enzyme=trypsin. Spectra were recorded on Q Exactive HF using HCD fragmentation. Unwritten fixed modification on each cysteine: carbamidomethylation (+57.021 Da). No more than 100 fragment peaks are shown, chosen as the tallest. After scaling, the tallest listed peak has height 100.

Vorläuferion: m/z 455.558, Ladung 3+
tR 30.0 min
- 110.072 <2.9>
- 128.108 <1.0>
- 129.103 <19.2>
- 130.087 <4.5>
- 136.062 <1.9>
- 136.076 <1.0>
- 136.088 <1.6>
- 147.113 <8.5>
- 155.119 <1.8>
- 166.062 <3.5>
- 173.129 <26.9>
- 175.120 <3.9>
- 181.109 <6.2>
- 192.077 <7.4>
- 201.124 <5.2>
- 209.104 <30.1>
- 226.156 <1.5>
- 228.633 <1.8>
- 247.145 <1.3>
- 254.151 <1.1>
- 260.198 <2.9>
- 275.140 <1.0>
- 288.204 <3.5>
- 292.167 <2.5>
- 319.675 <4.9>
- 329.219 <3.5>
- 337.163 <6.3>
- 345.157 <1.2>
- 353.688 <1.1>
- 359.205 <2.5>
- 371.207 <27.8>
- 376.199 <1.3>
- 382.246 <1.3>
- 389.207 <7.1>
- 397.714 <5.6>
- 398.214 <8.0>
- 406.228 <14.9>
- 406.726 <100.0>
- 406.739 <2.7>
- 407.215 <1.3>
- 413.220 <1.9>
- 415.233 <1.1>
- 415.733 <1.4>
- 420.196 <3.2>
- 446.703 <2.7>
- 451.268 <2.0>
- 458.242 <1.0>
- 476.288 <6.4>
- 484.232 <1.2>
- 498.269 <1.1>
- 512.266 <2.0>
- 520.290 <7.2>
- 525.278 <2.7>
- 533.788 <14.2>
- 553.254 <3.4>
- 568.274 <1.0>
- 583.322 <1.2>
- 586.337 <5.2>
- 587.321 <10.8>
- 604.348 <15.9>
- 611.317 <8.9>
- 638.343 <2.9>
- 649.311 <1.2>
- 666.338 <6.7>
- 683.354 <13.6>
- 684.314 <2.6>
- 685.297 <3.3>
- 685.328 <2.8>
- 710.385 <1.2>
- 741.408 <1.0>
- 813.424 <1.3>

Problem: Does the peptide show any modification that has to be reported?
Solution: Yes; phosphorylation on S4.

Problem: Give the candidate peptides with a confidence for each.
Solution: {"TVAS[+79.9663]IKNDPPSR": "firm"}

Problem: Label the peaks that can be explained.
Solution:
a2	173.129
y10-H3PO4++	533.788
y7-H2O++	398.214
b2	201.124
y1	175.120
y6	685.328
y3	359.205
y4++	228.633
y7++	407.215
y7	813.424
y11-H3PO4++	583.322
b3-H2O	254.151
y9-H3PO4++	498.269

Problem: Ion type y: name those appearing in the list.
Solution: y1, y3, y4, y6 and y7.

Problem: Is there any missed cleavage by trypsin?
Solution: 1 missed, following K6.